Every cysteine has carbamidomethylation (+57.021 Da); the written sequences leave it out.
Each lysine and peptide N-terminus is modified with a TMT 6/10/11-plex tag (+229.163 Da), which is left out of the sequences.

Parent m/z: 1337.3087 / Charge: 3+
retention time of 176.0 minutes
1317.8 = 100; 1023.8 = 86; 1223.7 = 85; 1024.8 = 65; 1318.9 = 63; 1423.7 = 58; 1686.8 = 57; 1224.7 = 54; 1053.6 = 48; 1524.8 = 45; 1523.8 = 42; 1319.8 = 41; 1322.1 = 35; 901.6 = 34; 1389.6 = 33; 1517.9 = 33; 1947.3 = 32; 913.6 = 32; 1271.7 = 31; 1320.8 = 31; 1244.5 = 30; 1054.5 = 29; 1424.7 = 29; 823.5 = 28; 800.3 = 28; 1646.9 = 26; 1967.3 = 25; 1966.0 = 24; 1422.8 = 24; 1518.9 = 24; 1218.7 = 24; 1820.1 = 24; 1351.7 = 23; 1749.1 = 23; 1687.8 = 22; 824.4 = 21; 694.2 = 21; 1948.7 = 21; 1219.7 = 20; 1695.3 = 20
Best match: LVETQLSSMVAEETAQVDYYTAQGLTEEAEM[+15.9949]ATR - 0.90
Elemental formula: C167[13C]4H274N41[15N]O64S2
Explained intensity: 65%
Backbone bonds with an ion: 15 of 33
From protein: Uncharacterized protein (PAPYR_6508, A0ABQ8UHC5)
Stretches of unproven order: L1-Q5, S7-M9, A11-E12, T14-Q16, D18-Y19, T21-A22, G24-L25, T26-E27, A29-R34
Ion assignments: 694.2 is y6, 800.3 is b5, 823.5 is y7, 913.6 is b6, 1023.8 is b17²⁺, 1053.6 is y9, 1054.5 is y9 isotope, 1218.7 is b9, 1219.7 is b9 isotope, 1223.7 is y11, 1224.7 is y11 isotope, 1244.5 is b20²⁺, 1317.8 is b10, 1318.9 is b10 isotope, 1351.7 is y12, 1422.8 is y13 or b24²⁺, 1517.9 is b12, 1518.9 is b12 isotope, 1523.8 is y14, 1524.8 is y14 isotope, 1646.9 is b13, 1686.8 is y15, 1687.8 is y15 isotope, 1947.3 is b16

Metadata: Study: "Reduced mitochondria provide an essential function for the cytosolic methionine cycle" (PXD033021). The analysed material came from Paratrimastix pyriformis. Experimental condition: material: cells; tmt channels: differential centrifugation subcellular fractions (LOPIT). Digested with trypsin. Tandem mass spectra were obtained on Orbitrap Fusion by means of CID fragmentation. MS2 resolution: low (0.5 m/z tolerance).